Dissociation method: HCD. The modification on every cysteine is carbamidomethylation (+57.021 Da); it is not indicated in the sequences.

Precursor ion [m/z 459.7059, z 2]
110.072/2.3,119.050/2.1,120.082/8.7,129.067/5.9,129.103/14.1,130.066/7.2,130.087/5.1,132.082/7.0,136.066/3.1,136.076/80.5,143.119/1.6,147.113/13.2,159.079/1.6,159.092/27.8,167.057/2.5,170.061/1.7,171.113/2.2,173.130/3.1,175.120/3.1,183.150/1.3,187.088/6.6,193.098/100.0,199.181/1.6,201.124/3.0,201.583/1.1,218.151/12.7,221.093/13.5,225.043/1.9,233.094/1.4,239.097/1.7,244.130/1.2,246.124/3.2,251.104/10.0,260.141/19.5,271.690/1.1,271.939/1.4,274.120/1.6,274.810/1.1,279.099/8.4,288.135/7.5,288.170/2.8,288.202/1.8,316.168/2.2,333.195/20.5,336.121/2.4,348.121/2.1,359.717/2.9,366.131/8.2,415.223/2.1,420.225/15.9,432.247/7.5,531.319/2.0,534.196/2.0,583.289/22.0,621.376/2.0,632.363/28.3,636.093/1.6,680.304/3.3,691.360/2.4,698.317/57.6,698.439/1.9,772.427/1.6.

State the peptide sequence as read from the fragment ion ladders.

The precursor ion (m/z 459.7059, charge 2+) has a neutral mass of 917.397 Da.

From a start of water plus a proton (19.018), the y ions read from the C-terminal end:
y1 147.113: +128.095 = K
y2 333.195: +186.082 = W
y3 420.225: +87.030 = S
y4 583.289: +163.064 = Y
y5 698.317: +115.028 = D
Going from the last y ion to the whole peptide (MH+): 220.09 = a gap that may be G + Y (this step gives no order)

b-ion series, N-terminus onward, starting at 1.007 (a proton):
b2 221.093: +220.086 = a gap that may be G + Y (this step gives no order)
b3 336.121: +115.028 = D

Partial sequence: [220.086]DYSWK.

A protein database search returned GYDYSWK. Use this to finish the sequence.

220.086 = GY (calculated 220.085)
Whole peptide: calculated 917.392 Da, measured 917.397.

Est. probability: 98%
What each peak is: 193.098 a2, 136.076 imm. Y, 698.317 y5, 159.092 imm. W, 583.289 y4, 333.195 y2, 420.225 y3, 129.103 y1-H2O, 221.093 b2, 147.113 y1, 251.104 int(YS), 279.099 int(YD), 366.131 int(DYS), 130.087 y1-NH3, 680.304 y5-H2O, 246.124 int(SW-CO), 336.121 b3, 316.168 y2-NH3, 348.121 int(DYS-H2O), 274.120 int(SW), 233.094 int(YS-H2O)